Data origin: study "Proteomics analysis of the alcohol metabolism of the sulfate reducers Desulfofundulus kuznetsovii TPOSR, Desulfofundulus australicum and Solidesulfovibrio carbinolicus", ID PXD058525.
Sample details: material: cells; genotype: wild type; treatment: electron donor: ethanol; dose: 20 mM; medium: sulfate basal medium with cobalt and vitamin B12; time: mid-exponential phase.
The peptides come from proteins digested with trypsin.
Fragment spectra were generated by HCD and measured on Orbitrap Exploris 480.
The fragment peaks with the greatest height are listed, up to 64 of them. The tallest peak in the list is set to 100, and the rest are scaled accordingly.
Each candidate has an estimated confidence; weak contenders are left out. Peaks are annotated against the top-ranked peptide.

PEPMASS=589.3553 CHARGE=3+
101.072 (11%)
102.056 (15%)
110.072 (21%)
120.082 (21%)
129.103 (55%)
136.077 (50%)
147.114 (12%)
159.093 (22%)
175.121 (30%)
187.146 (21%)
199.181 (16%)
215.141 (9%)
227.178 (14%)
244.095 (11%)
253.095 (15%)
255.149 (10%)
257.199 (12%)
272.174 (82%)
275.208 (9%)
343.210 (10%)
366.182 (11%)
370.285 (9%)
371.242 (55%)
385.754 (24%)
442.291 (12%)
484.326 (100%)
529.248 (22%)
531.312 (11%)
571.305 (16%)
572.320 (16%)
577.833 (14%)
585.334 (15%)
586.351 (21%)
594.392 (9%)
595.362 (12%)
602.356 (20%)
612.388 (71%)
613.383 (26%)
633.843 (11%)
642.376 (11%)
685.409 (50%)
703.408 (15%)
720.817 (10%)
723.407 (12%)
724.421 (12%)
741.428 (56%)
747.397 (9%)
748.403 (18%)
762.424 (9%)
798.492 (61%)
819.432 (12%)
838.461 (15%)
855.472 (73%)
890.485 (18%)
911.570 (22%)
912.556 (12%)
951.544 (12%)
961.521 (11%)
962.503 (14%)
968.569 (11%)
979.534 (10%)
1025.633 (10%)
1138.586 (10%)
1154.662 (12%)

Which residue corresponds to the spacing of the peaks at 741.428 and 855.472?
The match is asparagine (N): gap 114.044, residue mass 114.043.

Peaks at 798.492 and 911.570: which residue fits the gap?
gap=113.078; residue=leucine or isoleucine (L/I); residue mass=113.084

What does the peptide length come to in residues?
Residues: 14.

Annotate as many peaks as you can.
175.121 y1, 272.174 y2, 371.242 y3, 484.326 y4, 612.388 y5, 741.428 y6, 855.472 y7, 968.569 y8, 257.199 b2, 129.103 b2 2+, 572.320 b4, 685.409 b5, 343.210 b5 2+, 798.492 b6, 911.570 b7, 1025.633 b8, 1154.662 b9, 577.833 b9 2+, 255.149 y2-NH3, 595.362 y5-NH3, 951.544 y8-NH3, 199.181 int IL-CO, 227.178 int IL, 244.095 int NE, 101.072 immonium Q, 102.056 immonium E, 159.093 immonium W

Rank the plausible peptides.
* KKWEILLNEQLVPR (confidence 99%)

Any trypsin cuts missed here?
The sequence shows 2: after K1 and K2.

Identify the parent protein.
MobA/MobL protein domain-containing protein (C3Y92_20590, A0A4P6HQT9, Solidesulfovibrio carbinolicus), residues 182 to 195; number of other genes with the same peptide: 1.